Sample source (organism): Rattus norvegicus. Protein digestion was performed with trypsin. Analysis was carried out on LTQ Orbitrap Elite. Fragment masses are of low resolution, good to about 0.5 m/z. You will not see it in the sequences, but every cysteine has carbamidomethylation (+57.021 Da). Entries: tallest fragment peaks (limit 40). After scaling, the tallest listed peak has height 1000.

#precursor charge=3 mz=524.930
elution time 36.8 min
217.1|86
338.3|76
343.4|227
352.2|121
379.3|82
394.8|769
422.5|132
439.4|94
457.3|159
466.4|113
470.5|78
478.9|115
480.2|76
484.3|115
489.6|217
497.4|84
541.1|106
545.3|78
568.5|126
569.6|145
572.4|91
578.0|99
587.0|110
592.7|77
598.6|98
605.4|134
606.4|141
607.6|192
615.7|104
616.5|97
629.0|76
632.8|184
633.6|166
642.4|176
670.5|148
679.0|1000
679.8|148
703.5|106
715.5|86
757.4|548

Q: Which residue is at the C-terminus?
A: Arginine, symbol R.

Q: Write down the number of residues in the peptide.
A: Peptide length = 14 residues.

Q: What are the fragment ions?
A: 217.1: b2+; 343.4: y3+; 379.3: y7++; 439.4: y4-H2O+; 457.3: y4+; 466.4: b8++; 484.3: y9++; 605.4: y11++; 606.4: b5+; 642.4: y6+; 679.0: y12++; 703.5: b6+; 757.4: y7+

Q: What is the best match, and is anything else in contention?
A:
* TDFKNPIDQGNPAR (confidence 99%)

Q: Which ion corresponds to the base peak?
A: For m/z 679.0, the assignment is y12++: the last 12 residues (FKNPIDQGNPAR), charge 2+.